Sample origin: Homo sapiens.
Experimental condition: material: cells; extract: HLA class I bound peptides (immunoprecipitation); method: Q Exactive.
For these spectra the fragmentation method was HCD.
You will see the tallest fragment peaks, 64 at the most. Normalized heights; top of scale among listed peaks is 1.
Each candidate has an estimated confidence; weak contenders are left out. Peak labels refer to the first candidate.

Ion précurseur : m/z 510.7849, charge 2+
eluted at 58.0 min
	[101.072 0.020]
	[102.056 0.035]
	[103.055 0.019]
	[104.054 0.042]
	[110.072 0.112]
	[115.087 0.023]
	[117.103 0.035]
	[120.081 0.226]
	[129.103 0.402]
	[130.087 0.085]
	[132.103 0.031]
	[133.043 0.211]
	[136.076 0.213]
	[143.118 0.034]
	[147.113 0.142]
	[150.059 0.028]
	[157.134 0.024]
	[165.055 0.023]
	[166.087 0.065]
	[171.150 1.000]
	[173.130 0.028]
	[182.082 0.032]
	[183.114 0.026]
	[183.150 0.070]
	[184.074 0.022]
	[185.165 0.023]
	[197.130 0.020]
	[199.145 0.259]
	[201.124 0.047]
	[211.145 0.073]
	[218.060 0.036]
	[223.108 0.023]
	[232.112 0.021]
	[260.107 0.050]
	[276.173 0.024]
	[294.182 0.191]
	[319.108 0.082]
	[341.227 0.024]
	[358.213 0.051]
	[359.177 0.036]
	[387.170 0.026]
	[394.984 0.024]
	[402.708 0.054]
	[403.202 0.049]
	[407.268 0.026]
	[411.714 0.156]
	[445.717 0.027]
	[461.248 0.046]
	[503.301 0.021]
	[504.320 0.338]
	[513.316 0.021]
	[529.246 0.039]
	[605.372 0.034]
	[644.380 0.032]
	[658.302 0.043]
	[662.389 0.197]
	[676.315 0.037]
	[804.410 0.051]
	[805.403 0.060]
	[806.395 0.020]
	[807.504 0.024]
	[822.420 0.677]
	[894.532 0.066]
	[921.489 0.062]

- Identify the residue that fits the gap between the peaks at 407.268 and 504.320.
  Taking the difference yields 97.052, in agreement with proline (P), residue mass 97.053.

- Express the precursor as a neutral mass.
  1019.555 Da, which is the difference m/z − 1.00728 multiplied by 2.

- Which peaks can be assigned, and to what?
  y1 at 147.113, y2 at 294.182, y3 at 407.268, y4 at 504.320, y5 at 605.372, y6 at 662.389, y7 at 822.420, y7 2+ at 411.714, y8 at 921.489, y8 2+ at 461.248, b2 at 199.145, b3 at 359.177, y1-H2O at 129.103, y1-NH3 at 130.087, y2-H2O at 276.173, y6-H2O at 644.380, y7-H2O at 804.410, y7-H2O 2+ at 402.708, y7-NH3 2+ at 403.202, a2 at 171.150, internal PL-CO at 183.150, internal PL at 211.145, internal C[Carbamidomethyl]G at 218.060, internal VC[Carbamidomethyl]-CO at 232.112, internal VC[Carbamidomethyl] at 260.107, internal C[Carbamidomethyl]GT at 319.108, internal PLF at 358.213, Imm-F at 120.081, Imm-C(cam) at 133.043

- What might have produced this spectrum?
  VVC[Carbamidomethyl]GTPLFK (0.99)